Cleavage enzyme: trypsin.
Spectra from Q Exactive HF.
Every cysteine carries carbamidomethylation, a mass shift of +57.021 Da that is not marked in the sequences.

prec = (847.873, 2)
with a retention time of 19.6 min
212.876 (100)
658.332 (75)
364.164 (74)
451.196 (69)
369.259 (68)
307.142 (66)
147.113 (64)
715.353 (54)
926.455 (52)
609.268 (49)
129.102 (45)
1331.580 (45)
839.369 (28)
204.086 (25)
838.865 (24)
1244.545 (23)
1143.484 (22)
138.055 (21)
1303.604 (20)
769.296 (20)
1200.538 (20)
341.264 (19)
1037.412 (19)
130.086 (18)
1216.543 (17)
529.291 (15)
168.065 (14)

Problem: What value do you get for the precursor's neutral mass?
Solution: 1693.731 Da = 2 × (m/z − 1.00728).

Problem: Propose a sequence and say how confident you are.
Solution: RVICEGPNCGTSGCK, 99%

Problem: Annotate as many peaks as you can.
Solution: y1-18 at 129.102, y1-17 at 130.086, y1 at 147.113, y2 at 307.142, a3 at 341.264, y3 at 364.164, b3 at 369.259, y4 at 451.196, b4 at 529.291, y6 at 609.268, b5 at 658.332, b6 at 715.353, y7 at 769.296, p-18^2 at 838.865, p-18^2 M+1 at 839.369, b8 at 926.455, y10 at 1037.412, b11 at 1244.545, b12 at 1331.580

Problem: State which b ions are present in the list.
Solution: b3, b4, b5, b6, b8, b11 and b12.

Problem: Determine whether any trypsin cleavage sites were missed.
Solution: 1, namely after R1.